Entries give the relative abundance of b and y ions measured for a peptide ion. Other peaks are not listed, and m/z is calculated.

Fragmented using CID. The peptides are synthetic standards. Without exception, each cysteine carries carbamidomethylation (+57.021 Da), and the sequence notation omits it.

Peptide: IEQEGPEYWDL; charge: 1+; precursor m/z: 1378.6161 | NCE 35
557.257 20 <b5>
596.271 30 <y4>
783.352 120 <b7>
822.367 280 <y6>
879.388 430 <y7>
946.415 500 <b8>
1008.431 190 <y8>
1132.495 999 <b9>
1136.490 320 <y9>
1247.521 639 <b10>
1265.532 30 <y10>

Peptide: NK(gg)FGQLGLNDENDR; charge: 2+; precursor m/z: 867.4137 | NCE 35
290.146 20 <y2>
357.188 230 <b2>
404.189 40 <y3>
486.767 60 <b8++>
504.257 260 <b3>
523.249 30 <y9++>
533.231 200 <y4>
543.788 20 <b9++>
561.278 50 <b4>
615.789 20 <y11++>
648.258 170 <y5>
689.337 150 <b5>
722.844 40 <b12++>
762.301 390 <y6>
780.358 10 <b13++>
802.421 470 <b6>
810.392 360 <y13++>
859.442 480 <b7>
875.385 80 <y7>
932.407 999 <y8>
972.526 190 <b8>
1045.491 440 <y9>
1086.569 90 <b9>
1173.549 100 <y10>
1201.596 110 <b10>
1230.571 569 <y11>
1330.639 50 <b11>
1377.639 639 <y12>
1444.682 20 <b12>
1559.708 80 <b13>

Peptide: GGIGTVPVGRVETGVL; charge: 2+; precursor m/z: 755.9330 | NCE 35
389.239 40 <y4>
485.272 130 <b6>
513.801 20 <y10++>
518.282 30 <y5>
582.325 20 <b7>
612.341 50 <b13++>
617.350 30 <y6>
640.852 100 <b14++>
642.370 60 <y13++>
681.393 879 <b8>
690.386 889 <b15++>
698.912 70 <y14++>
727.422 40 <y15++>
738.414 180 <b9>
773.452 40 <y7>
830.473 60 <y8>
894.516 20 <b10>
929.541 10 <y9>
993.584 80 <b11>
1026.594 999 <y10>
1122.627 100 <b12>
1125.663 40 <y11>
1223.674 30 <b13>
1280.696 20 <b14>

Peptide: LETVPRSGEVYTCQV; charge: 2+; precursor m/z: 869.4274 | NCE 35
344.182 58 <b3>
406.175 173 <y3>
443.250 58 <b4>
507.223 230 <y4>
648.306 403 <y11++>
666.843 58 <b12++>
670.286 500 <y5>
696.404 96 <b6>
697.840 173 <y12++>
746.859 77 <b13++>
748.364 192 <y13++>
769.355 173 <y6>
783.436 58 <b7>
810.888 615 <b14++>
812.885 38 <y14++>
840.457 38 <b8>
955.419 58 <y8>
969.500 230 <b9>
1042.451 38 <y9>
1068.568 884 <b10>
1198.552 38 <y10>
1231.632 788 <b11>
1295.605 999 <y11>
1332.679 327 <b12>
1394.673 38 <y12>
1492.710 230 <b13>
1495.721 38 <y13>

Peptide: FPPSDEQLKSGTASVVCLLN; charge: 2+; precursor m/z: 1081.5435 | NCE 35
429.213 59 <b4>
519.260 176 <y4>
544.240 147 <b5>
618.328 118 <y5>
624.834 59 <y12++>
644.314 59 <b12++>
673.283 59 <b6>
679.833 59 <b13++>
717.396 88 <y6>
772.883 88 <b15++>
801.341 147 <b7>
804.428 206 <y7>
822.417 147 <b16++>
867.441 59 <y16++>
875.466 206 <y8>
902.433 323 <b17++>
910.957 118 <y17++>
914.425 353 <b8>
959.483 441 <y18++>
976.513 118 <y9>
1008.009 500 <y19++>
1015.517 999 <b19++>
1033.535 294 <y10>
1042.520 735 <b9>
1120.567 206 <y11>
1129.552 176 <b10>
1186.574 264 <b11>
1248.662 147 <y12>
1287.622 206 <b12>
1358.659 235 <b13>
1361.746 29 <y13>
1445.691 176 <b14>
1489.804 118 <y14>
1544.759 323 <b15>
1618.847 118 <y15>
1643.828 382 <b16>
1803.858 59 <b17>
1917.959 176 <y18>